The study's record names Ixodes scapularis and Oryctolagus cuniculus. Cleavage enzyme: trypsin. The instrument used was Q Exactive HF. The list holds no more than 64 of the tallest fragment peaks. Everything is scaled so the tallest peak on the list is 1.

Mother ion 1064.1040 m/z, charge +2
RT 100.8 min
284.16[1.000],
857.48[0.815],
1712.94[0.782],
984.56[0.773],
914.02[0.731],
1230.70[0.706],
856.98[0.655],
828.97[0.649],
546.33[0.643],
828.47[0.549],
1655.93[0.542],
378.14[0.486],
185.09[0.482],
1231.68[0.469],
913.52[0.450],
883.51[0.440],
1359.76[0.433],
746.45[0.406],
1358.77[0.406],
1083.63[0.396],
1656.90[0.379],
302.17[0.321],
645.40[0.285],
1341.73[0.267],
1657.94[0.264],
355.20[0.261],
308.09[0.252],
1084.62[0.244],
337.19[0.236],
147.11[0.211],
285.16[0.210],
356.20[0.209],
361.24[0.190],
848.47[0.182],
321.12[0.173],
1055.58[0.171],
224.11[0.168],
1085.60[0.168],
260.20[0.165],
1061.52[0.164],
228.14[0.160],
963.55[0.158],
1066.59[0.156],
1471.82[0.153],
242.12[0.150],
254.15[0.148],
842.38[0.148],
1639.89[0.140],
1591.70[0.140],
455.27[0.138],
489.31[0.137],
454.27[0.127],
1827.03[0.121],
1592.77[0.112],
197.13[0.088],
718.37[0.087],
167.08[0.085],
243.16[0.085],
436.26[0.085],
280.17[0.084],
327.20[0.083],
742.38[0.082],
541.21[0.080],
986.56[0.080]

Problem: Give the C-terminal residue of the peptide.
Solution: Lysine, i.e. K.

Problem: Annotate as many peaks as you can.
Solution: y1 +K at 147.11 | y2 +I at 260.20 | y3 +T at 361.24 | y5 +GA at 489.31 | y6 +G at 546.33 | y7 +V at 645.40 | y8 +T at 746.45 | y9 +H at 883.51 | y10 +T at 984.56 | y11 +V at 1083.63 | y12 +F at 1230.70 | y13 +Q at 1358.77 | y14 +L at 1471.82 | y16 +PS at 1655.93 | y16 2+ at 828.47 | y17 +G at 1712.94 | y17 2+ at 856.98 | y18 2+ +L at 913.52 | b3 +TTV at 302.17 | b17 2+ at 848.47 | y11-NH3 at 1066.59 | y13-NH3 at 1341.73 | b2-H2O at 185.09 | b3-H2O at 284.16 | b5-H2O at 454.27 | p-NH3 2+ at 1055.58 | internal-GPS-H2O at 224.11 | internal-GPS at 242.12 | internal-LGPS at 355.20 | y16 2+ iso1 at 828.97 | y17 2+ iso1 at 857.48 | y18 2+ iso1 at 914.02

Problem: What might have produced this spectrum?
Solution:
1. TTVLGPSLQFVTHTVGGATIK, probability 99%

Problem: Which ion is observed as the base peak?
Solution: It is b3-H2O at m/z 284.16: the first 3 residues (TTV), charge 1+ after loss of water.

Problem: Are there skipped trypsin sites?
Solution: No missed cleavages.

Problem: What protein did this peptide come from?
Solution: BIGH3, putative (IscW_ISCW012691, B7QGG3, Ixodes scapularis), residues 101 to 121.